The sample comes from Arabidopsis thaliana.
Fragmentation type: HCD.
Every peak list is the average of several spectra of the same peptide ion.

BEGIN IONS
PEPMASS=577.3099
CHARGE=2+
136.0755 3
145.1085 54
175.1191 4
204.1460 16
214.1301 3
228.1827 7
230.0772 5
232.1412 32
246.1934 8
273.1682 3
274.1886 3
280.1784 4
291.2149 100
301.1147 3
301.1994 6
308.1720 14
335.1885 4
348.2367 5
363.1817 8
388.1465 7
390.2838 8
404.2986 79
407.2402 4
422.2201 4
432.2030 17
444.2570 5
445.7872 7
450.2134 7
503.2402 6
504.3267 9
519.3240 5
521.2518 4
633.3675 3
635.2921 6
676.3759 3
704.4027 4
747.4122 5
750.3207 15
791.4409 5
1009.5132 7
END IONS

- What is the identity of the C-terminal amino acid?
  The residue is lysine (K).

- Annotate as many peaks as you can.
  291.2149: y1+ +K(+144.10), 404.2986: y2+ +I, 519.3240: y3+ +D, 633.3675: y4+ +N, 704.4027: y5+ +A, 791.4409: y6+ +S, 232.1412: b1+ +(+144.10)-S, 363.1817: b2+ +M, 450.2134: b3+ +S, 521.2518: b4+ +A, 635.2921: b5+ +N, 750.3207: b6+ +D, 274.1886: y1-NH3+, 432.2030: b3-H2O+, 503.2402: b4-H2O+, 204.1460: a1+, 335.1885: a2+, 422.2201: a3+, 230.0772: internal ND, 301.1147: internal AND, 388.1465: internal SAND, 145.1085: tag ion

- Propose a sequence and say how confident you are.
  (+144.10)-SMSANDIK(+144.10), very high